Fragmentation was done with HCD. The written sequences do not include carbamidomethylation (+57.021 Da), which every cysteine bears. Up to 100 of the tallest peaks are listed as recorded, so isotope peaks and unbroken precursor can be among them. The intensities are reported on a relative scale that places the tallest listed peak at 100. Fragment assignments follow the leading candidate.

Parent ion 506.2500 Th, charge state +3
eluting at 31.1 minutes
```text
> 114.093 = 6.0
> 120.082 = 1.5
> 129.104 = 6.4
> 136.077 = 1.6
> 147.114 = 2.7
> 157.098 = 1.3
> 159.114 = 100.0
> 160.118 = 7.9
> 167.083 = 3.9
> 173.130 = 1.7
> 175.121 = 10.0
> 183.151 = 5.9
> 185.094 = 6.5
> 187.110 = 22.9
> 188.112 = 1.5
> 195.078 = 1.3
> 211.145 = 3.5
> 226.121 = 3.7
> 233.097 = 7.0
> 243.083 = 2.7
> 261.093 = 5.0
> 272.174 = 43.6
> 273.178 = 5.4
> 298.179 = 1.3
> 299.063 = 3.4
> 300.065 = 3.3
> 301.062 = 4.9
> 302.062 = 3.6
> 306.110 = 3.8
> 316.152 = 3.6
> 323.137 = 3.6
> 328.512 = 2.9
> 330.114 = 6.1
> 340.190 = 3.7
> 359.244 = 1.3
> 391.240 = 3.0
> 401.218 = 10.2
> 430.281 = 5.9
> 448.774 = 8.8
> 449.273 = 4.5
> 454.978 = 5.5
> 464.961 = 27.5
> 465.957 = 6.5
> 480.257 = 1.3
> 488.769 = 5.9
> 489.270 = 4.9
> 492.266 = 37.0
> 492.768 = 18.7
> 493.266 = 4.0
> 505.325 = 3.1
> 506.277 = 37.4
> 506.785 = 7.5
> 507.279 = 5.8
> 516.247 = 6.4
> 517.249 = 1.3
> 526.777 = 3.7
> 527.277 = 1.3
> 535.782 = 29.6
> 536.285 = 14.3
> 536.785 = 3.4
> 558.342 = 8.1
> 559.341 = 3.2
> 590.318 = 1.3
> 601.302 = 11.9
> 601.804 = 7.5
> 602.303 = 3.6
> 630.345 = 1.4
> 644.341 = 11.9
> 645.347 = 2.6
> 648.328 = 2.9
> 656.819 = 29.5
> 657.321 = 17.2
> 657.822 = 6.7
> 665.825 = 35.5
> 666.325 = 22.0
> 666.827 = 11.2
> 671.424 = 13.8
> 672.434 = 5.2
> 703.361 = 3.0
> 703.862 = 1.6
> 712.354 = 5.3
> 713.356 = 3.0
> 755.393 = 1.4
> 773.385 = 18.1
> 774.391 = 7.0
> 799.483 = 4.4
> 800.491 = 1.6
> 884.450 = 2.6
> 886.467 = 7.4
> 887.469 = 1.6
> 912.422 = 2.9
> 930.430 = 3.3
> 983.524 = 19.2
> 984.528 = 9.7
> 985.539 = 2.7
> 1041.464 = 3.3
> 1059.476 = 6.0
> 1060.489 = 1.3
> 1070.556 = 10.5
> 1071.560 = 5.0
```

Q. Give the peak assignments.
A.
* 175.121 = y1
* 272.174 = y2
* 401.218 = y3
* 516.247 = y4
* 644.341 = y5
* 773.385 = y6
* 886.467 = y7
* 983.524 = y8
* 492.266 = y8++
* 1070.556 = y9
* 535.782 = y9++
* 601.302 = y10++
* 665.825 = y11++
* 187.110 = b2
* 316.152 = b3
* 526.777 = y9-H2O++
* 656.819 = y11-H2O++
* 159.114 = a2
* 157.098 = SP-CO internal
* 167.083 = SP-H2O internal
* 183.151 = PI-CO internal
* 185.094 = SP internal
* 211.145 = PI internal
* 233.097 = EM-CO internal
* 243.083 = EM-H2O internal
* 261.093 = EM internal
* 298.179 = SPI internal
* 340.190 = PIE internal
* 712.354 = PIEKDE internal
* 160.118 = a2 isotope
* 188.112 = b2 isotope
* 273.178 = y2 isotope
* 492.768 = y8++ isotope
* 493.266 = y8++ 2nd isotope
* 517.249 = y4 isotope
* 527.277 = y9-H2O++ isotope
* 536.285 = y9++ isotope
* 536.785 = y9++ 2nd isotope
* 601.804 = y10++ isotope
* 602.303 = y10++ 2nd isotope
* 645.347 = y5 isotope
* 657.321 = y11-H2O++ isotope
* 657.822 = y11-H2O++ 2nd isotope
* 666.325 = y11++ isotope
* 666.827 = y11++ 2nd isotope
* 713.356 = PIEKDE internal isotope
* 774.391 = y6 isotope
* 887.469 = y7 isotope
* 984.528 = y8 isotope
* 985.539 = y8 2nd isotope
* 1071.560 = y9 isotope

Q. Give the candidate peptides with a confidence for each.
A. SVEMSPIEKDEPR (fairly high, 90%)

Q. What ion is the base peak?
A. mz=159.114; ion=a2; description=the first 2 residues (SV), charge 1+, minus CO